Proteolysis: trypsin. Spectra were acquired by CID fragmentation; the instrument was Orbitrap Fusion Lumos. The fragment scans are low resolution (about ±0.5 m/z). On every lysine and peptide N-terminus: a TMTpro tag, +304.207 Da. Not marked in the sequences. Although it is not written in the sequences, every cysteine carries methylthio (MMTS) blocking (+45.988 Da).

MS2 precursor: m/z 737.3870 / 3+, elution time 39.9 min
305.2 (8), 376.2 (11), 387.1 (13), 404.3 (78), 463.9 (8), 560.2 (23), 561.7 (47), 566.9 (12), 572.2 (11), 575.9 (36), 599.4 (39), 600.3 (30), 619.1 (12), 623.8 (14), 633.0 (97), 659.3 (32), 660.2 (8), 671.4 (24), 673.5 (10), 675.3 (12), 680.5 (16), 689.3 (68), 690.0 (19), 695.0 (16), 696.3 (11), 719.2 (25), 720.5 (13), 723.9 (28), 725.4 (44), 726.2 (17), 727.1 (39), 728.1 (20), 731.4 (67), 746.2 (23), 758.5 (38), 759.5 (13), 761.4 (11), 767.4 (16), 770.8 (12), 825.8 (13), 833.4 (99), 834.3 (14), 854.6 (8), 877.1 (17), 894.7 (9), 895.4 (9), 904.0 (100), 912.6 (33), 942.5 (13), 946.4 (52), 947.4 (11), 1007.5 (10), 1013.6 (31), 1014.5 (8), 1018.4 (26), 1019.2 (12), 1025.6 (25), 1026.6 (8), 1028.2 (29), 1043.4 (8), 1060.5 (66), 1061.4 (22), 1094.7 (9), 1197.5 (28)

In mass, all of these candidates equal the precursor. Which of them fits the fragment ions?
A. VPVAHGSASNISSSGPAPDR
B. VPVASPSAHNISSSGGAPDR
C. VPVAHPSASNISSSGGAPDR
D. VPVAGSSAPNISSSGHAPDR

B: VPVASPSAHNISSSGGAPDR.

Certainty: almost certain
Interpreted peaks: a1 = 376.2, y3 = 387.1, b1 = 404.3, y6 = 572.2, b9(2+) = 575.9, y12(2+) = 599.4, b10-H2O(2+) = 623.8, b10(2+) = 633.0, y7 = 659.3, y7 isotope = 660.2, b4 = 671.4, b11-H2O(2+) = 680.5, b11(2+) = 689.3, b12-H2O(2+) = 723.9, y15(2+) = 727.1, prec-H2O(3+) = 731.4, y8 = 746.2, b5 = 758.5, b5 isotope = 759.5, y16-H2O(2+) = 761.4, b13-H2O(2+) = 767.4, y16(2+) = 770.8, y9 = 833.4, y9 isotope = 834.3, b16(2+) = 877.1, y19(2+) = 904.0, b17(2+) = 912.6, b7 = 942.5, y10 = 946.4, y10 isotope = 947.4, b8 = 1013.6, b8 isotope = 1014.5, b19(2+) = 1018.4, y11-NH3 = 1043.4, y11 = 1060.5, y11 isotope = 1061.4, y12 = 1197.5